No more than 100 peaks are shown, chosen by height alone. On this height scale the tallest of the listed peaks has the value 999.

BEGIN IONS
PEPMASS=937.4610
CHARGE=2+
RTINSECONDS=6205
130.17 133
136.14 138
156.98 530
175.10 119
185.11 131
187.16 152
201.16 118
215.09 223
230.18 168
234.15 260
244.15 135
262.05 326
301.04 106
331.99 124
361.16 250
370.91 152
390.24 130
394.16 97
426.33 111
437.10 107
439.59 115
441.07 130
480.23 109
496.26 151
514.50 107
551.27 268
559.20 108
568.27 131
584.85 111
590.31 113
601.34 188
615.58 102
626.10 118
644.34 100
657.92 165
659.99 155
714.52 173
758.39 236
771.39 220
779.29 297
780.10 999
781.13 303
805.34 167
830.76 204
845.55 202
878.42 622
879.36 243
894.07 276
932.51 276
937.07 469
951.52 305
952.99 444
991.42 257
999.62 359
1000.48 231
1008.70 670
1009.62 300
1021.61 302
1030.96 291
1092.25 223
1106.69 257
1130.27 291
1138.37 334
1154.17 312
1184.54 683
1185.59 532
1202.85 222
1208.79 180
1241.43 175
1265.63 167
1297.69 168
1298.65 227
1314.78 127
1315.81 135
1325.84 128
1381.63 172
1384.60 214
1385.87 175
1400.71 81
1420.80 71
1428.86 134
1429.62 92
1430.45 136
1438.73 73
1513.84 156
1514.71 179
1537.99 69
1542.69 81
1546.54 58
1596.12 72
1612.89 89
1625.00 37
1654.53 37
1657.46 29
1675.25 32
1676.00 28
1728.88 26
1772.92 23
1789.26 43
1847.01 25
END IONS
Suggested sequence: NFVESLYDTTLELSSR
P(correct): 90%
Modifications: none
Elemental formula: C82H128N20O30
Calculated monoisotopic mass: 1872.9105 Da
Error: -1.6 ppm
Matched intensity: 23%
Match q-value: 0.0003
Protein: Protein furry homolog (Fry, E9Q8I9)
Species: Mus musculus
Precursor neutral mass: 1872.907 Da
Peak annotations:
mz,ion
136.14,Y immonium
156.98,y1-H2O
175.10,y1
234.15,a2
244.15,b2-H2O or y2-H2O
262.05,y2 or b2
361.16,b3
559.20,b5-H2O
805.34,y7
1021.61,y9
1184.54,y10
1185.59,y10 isotope
1265.63,b11-H2O
1297.69,y11
1384.60,y12
1513.84,y13
1514.71,y13 isotope
1612.89,y14 or b14

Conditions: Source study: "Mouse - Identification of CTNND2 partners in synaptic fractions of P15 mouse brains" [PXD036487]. In terms of species, the sample is from Mus musculus. The study seeks binding partners of the synaptic protein CTNND2 (delta-catenin) in developing synapses. Synaptic membrane fractions from postnatal day 15 mouse brains were immunoprecipitated with an anti-CTNND2 antibody or control rabbit IgG, and the bound proteins were identified by LC-MS/MS. Recorded for this sample: strain: Swiss; material: brain synaptic membrane fraction; time: postnatal day 15. The proteins underwent trypsin digestion. Fragmentation by HCD; spectra measured on Orbitrap Fusion. Fragments were measured at unit resolution, so match them within 0.5 m/z.